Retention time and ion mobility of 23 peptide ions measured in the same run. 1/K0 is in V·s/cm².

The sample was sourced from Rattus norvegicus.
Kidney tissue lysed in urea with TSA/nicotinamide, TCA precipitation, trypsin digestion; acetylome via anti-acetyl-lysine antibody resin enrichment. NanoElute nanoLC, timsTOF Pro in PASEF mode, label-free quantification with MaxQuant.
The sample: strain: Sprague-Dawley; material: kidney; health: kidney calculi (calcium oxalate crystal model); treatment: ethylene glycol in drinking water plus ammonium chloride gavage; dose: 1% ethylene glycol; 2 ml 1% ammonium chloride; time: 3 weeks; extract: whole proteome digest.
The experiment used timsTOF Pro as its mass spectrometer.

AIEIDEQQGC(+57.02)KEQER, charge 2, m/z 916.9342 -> 1/K0 1.142, RT 13.9 min
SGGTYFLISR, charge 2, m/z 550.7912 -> 1/K0 0.852, RT 48.8 min
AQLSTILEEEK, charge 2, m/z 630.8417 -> 1/K0 0.978, RT 44.3 min
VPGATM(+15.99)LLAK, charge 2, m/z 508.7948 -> 1/K0 0.859, RT 33.3 min
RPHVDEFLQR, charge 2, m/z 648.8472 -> 1/K0 0.966, RT 20.7 min
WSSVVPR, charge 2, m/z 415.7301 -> 1/K0 0.772, RT 26.4 min
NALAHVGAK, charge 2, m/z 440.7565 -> 1/K0 0.825, RT 8.5 min
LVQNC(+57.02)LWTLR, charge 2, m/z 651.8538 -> 1/K0 0.976, RT 58.3 min
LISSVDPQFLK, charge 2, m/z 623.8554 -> 1/K0 0.954, RT 56.4 min
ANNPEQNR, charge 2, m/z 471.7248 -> 1/K0 0.797, RT 6.2 min
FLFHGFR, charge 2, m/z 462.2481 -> 1/K0 0.850, RT 44.5 min
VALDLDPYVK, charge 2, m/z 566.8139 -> 1/K0 0.944, RT 57.5 min
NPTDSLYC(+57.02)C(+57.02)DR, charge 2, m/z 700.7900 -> 1/K0 0.968, RT 21.5 min
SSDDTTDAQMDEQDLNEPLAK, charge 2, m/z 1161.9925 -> 1/K0 1.238, RT 38.1 min
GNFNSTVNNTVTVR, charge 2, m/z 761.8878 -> 1/K0 1.031, RT 28.4 min
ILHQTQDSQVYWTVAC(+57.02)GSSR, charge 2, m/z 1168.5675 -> 1/K0 1.261, RT 42.3 min
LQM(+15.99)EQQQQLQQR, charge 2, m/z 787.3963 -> 1/K0 1.042, RT 10.0 min
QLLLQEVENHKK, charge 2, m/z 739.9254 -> 1/K0 1.060, RT 27.7 min
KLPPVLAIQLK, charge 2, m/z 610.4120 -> 1/K0 0.973, RT 59.2 min
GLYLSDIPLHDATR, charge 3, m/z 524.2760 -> 1/K0 0.833, RT 55.9 min
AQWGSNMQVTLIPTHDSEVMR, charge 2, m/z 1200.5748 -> 1/K0 1.319, RT 62.5 min
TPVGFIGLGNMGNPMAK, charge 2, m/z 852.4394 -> 1/K0 1.111, RT 73.5 min
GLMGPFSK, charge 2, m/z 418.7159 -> 1/K0 0.792, RT 41.9 min